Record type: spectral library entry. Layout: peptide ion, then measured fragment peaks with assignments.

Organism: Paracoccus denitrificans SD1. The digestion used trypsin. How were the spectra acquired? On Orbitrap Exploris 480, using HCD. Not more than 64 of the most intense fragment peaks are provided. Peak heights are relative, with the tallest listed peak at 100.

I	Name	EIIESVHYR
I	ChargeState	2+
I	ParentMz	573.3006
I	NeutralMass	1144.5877
# m/z,RelativeIntensity %,assignment
84.045,2,Imm-E-18
84.081,5,
86.097,88,Imm-L/I
87.821,3,
97.363,7,
100.386,2,
102.055,8,a1
110.072,9,Imm-H
112.087,2,Imm-R-17
129.066,4,
129.102,6,
130.086,2,
136.076,5,Imm-Y
143.118,2,
147.113,4,
169.097,1,
170.118,2,
175.119,20,y1
185.164,1,
187.144,1,
197.128,17,
199.181,2,internal-II-28
201.123,1,
215.139,100,a2
225.123,7,b2-18
227.174,2,internal-II
228.135,11,
233.128,9,
238.126,1,
243.134,49,b2
261.123,4,
272.172,6,
310.211,4,
312.156,4,
324.166,1,internal-SVH
331.174,4,y5^2
338.174,9,
338.211,5,b3-18
356.217,4,b3
376.151,6,
386.691,7,y6-18^2
387.268,1,
395.696,7,y6^2
434.223,4,
443.229,1,y7-18^2
452.237,16,y7^2
458.216,2,y3-17
467.246,1,b4-18
475.241,20,y3
488.246,1,
508.781,2,y8^2
555.287,2,
564.295,9,p-18^2
661.341,51,y5
769.423,15,
772.376,7,y6-18
773.365,6,
786.384,3,
790.384,57,y6
804.400,2,
884.439,5,
886.446,4,y7-17
903.467,57,y7
1047.489,2,
Confidence in the match: very high, 99%